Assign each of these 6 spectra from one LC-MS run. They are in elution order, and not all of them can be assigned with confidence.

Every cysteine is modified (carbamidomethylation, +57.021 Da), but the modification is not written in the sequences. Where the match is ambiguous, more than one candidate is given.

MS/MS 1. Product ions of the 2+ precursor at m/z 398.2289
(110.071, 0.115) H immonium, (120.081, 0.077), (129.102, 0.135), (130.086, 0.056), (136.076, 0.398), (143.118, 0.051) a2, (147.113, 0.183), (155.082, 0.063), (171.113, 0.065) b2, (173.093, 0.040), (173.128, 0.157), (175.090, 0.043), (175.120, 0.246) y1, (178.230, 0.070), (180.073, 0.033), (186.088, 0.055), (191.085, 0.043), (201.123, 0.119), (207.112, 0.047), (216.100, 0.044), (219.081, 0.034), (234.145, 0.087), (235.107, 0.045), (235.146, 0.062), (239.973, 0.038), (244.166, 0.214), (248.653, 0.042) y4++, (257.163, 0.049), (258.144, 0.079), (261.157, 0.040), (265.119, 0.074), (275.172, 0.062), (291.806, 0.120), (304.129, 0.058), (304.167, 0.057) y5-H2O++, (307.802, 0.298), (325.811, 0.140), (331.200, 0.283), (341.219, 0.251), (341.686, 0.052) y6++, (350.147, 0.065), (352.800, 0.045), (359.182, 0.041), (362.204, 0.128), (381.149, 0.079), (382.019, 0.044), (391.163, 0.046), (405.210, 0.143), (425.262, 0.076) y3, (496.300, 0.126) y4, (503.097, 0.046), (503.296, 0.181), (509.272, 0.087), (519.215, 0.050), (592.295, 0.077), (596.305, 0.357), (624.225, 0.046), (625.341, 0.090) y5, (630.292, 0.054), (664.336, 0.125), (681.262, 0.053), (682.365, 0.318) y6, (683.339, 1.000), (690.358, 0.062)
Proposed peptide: LGEALHR (0.70); something else (0.30)

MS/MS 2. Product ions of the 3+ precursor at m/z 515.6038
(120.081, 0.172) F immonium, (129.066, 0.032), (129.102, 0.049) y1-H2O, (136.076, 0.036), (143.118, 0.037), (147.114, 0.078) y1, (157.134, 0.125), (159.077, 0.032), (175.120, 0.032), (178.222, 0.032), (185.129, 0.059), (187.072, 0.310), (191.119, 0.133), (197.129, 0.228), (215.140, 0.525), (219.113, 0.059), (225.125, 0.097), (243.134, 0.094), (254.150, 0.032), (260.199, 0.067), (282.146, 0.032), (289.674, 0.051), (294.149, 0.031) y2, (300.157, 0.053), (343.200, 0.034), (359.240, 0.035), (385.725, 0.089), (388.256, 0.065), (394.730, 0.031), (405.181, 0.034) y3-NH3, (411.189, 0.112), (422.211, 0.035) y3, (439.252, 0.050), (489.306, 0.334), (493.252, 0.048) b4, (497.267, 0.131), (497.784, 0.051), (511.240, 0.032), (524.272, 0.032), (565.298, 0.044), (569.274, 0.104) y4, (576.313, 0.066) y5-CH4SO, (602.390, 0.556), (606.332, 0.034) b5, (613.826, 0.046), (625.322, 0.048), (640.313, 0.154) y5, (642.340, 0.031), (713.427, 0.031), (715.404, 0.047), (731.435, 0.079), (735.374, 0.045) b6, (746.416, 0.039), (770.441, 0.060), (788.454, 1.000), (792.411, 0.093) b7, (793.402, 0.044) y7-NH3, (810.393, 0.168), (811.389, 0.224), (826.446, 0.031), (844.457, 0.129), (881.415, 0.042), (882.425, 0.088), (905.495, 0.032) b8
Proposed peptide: LNHQLEGLAFQM[Oxidation]K (0.90)
Order not fixed by the main ion series: L1-Q4
Likely also present: EIGELTQLK (2+, m/z 515.79): 243.13 b2, 260.20 y2, 300.16 b3, 388.26 y3, 489.31 y4, 602.39 y5, 731.44 y6, 788.45 y7

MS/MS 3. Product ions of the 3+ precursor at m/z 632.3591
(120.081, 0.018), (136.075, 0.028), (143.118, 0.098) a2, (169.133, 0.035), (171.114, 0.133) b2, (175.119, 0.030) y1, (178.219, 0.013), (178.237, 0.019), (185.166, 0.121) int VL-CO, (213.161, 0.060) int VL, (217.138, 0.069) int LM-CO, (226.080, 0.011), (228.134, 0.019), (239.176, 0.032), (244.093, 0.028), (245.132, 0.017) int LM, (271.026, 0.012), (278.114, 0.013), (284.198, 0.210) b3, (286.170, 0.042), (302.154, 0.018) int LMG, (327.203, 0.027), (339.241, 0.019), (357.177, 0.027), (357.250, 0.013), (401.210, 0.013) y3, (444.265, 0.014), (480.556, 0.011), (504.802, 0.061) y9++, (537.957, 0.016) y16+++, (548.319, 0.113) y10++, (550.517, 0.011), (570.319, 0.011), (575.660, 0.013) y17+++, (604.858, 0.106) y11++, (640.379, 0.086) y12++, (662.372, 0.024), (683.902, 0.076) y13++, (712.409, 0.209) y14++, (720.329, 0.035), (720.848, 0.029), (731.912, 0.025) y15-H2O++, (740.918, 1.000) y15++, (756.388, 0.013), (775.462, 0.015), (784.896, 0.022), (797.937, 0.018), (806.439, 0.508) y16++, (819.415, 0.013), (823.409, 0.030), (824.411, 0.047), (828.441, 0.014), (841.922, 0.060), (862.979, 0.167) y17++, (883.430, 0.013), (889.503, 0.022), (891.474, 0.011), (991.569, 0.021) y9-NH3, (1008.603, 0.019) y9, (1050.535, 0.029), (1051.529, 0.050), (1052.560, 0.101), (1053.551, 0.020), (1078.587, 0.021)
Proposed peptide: AVLMGGSALSPAAVIRPER (0.99)
Order not fixed by the main ion series: A1-V2, P11-R16, P17-E18

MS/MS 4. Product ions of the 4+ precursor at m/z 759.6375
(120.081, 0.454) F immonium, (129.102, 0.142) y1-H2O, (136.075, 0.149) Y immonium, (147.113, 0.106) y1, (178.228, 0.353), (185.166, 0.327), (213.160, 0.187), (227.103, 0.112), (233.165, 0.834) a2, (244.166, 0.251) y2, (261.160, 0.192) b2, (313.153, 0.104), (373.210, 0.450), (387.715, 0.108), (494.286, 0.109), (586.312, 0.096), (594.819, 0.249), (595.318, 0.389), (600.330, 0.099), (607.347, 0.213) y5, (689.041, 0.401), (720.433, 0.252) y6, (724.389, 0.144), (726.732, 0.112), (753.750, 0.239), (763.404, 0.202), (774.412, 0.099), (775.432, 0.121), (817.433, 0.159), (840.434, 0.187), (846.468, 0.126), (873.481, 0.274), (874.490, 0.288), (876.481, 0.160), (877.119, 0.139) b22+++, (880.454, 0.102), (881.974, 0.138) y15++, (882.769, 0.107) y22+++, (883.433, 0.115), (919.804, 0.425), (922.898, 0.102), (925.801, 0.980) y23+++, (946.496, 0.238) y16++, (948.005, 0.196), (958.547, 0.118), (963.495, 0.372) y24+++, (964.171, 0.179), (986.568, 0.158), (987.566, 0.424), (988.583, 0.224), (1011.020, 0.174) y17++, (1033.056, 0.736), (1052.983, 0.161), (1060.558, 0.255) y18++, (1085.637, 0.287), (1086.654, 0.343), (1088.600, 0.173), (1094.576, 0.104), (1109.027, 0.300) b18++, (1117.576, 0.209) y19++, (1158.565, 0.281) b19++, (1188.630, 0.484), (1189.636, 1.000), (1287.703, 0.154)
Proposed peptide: FIEQFHNVEEFEARPDDLVIVTYPK (0.99)
Order not fixed by the main ion series: Q4-H6, F11-L18, V21-T22

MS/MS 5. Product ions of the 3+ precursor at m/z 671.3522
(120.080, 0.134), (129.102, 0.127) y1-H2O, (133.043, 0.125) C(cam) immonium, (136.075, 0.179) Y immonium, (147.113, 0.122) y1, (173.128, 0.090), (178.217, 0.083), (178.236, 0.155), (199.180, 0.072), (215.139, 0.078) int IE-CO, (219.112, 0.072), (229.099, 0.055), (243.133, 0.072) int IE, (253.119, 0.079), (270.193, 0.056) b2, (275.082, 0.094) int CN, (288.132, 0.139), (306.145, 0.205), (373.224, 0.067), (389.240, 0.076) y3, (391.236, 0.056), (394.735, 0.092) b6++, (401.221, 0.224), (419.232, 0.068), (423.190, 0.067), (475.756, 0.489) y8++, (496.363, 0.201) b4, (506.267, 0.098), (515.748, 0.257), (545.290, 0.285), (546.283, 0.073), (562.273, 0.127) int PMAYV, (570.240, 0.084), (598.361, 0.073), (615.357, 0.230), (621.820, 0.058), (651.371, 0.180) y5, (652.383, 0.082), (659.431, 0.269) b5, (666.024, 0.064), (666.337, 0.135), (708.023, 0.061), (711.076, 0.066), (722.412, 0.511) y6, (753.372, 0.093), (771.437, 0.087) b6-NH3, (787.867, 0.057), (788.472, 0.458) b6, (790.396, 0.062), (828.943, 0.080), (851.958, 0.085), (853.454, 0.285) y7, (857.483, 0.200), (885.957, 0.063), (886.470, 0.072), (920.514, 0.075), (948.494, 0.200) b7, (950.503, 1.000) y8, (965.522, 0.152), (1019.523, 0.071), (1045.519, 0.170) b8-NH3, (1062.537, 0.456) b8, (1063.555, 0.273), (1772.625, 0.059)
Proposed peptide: LRLLYECNPMAYVIEK (0.99)
Order not fixed by the main ion series: L1-R2, Y12-V13, I14-E15

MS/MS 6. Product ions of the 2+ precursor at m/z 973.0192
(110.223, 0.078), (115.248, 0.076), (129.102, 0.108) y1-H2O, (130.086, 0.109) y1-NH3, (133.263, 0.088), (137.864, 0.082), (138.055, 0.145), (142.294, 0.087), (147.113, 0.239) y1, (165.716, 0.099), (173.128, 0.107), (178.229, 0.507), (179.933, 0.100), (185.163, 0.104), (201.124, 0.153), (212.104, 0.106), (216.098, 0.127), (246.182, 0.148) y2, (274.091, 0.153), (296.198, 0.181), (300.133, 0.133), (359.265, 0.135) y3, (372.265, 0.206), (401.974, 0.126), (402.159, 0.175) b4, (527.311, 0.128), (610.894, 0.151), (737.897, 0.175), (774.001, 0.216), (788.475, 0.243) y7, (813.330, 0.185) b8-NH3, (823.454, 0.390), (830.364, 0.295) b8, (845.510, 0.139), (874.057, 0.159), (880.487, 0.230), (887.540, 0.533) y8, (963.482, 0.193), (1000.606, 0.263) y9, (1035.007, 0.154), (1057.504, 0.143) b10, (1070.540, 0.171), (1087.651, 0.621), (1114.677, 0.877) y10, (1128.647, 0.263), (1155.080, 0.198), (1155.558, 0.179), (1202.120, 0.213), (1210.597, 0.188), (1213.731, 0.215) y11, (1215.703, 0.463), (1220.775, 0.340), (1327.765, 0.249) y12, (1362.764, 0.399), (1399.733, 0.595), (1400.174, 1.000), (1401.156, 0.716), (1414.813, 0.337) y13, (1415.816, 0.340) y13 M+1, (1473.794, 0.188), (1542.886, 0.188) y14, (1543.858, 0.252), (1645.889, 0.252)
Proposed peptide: DASQQSNVNLVNAMLLVK picked at isotope +1 (0.90)
Order not fixed by the main ion series: D1-Q4, N12-L15

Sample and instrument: Proteins were subjected to digestion with trypsin. For these measurements the instrument was Orbitrap Fusion Lumos and fragmentation was done by HCD.